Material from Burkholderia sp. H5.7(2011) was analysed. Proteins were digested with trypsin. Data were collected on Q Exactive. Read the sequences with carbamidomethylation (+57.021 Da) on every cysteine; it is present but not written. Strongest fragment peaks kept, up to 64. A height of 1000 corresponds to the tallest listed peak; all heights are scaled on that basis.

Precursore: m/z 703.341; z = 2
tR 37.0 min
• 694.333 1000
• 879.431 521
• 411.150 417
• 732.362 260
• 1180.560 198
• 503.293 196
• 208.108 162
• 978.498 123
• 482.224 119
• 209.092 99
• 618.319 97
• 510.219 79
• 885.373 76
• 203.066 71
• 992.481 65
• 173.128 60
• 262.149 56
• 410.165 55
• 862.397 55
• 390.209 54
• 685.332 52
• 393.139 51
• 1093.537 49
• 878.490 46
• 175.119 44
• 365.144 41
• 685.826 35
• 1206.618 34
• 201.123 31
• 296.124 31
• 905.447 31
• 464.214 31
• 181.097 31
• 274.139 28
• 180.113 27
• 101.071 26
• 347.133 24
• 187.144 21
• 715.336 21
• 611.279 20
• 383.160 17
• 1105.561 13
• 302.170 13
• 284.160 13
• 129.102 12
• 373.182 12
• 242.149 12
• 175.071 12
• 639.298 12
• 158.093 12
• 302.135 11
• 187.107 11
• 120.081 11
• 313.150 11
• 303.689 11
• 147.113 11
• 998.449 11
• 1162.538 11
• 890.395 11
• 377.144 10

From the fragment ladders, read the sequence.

The 2+ precursor at m/z 703.341 corresponds to a neutral mass of 1404.667 Da.

Beginning at water plus a proton (19.018), read the y ions from the C-terminus:
y1 175.119: +156.101 = R
y2 262.149: +87.030 = S
y3 390.209: +128.060 = Q
y4 503.293: +113.084 = L/I
y5 618.319: +115.026 = D
y6 732.362: +114.043 = N
y7 879.431: +147.069 = F
y8 978.498: +99.067 = V
y10 1180.560: +202.062 = perhaps A + M, or D + S (order unknown)
The whole peptide (MH+) lies 225.11 above the last y ion, matching perhaps P + Q (order unknown)

From these steps alone: (225.11 Da)(202.062 Da)VFNDLQSR. L stands for leucine or isoleucine, which have the same mass.

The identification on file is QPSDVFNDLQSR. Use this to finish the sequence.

225.11: QP, 225.111 by calculation
202.062: SD, 202.059 by calculation
Peptide mass: 1404.663 Da (calculated).

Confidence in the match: confident
Explained peaks: {"101.071": "a1", "120.081": "F immonium", "158.093": "y1-NH3", "175.071": "SD-CO internal", "175.119": "y1", "203.066": "SD internal", "208.108": "b2-H2O", "209.092": "b2-NH3", "242.149": "LQ internal", "262.149": "y2", "296.124": "b3-NH3", "302.135": "SDV internal", "313.150": "b3", "373.182": "y3-NH3", "377.144": "FND internal", "390.209": "y3", "410.165": "b4-H2O", "411.150": "b4-NH3", "503.293": "y4", "510.219": "b5-NH3", "618.319": "y5", "694.333": "p-H2O^2", "715.336": "y6-NH3", "732.362": "y6", "862.397": "y7-NH3", "879.431": "y7", "885.373": "b8-H2O", "978.498": "y8", "998.449": "b9-H2O", "1162.538": "y10-H2O", "1180.560": "y10"}